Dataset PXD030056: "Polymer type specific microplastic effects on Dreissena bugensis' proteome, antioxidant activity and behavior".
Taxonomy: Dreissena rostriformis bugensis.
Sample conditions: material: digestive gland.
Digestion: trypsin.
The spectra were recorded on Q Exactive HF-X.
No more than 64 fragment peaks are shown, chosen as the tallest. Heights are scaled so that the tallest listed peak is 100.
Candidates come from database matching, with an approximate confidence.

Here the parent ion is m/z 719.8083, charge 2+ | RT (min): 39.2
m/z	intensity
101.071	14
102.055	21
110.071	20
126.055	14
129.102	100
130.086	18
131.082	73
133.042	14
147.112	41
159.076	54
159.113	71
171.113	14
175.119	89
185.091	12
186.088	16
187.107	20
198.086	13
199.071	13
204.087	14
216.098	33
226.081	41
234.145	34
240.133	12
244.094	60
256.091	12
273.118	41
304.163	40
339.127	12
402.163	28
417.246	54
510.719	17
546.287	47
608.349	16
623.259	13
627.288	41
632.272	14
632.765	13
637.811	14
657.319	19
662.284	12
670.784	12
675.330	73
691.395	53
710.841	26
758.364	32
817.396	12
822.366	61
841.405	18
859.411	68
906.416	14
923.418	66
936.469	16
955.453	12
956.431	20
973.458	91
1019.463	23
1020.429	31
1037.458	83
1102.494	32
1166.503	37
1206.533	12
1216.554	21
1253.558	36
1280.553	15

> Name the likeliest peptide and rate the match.
SANENTM[Oxidation]EELER, probability 99%

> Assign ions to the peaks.
Imm-E at 102.06 | a2 at 131.08 | b2 at 159.08 | y1 at 175.12 | AN internal at 186.09 | NT-18 internal at 198.09 | NT internal at 216.10 | NE-18 internal at 226.08 | NE internal at 244.09 | b3-17 at 256.09 | b3 at 273.12 | y2 at 304.16 | b4 at 402.16 | y3 at 417.25 | y8-17(2+) at 510.72 | y4 at 546.29 | y5-18 at 657.32 | y5 at 675.33 | y6-64 at 758.36 | y6 at 822.37 | y7-64 at 859.41 | y7 at 923.42 | y8-64 at 973.46 | y8-17 at 1020.43 | y8 at 1037.46 | y9 at 1166.50 | y10 at 1280.55

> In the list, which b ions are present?
b2, b3 and b4.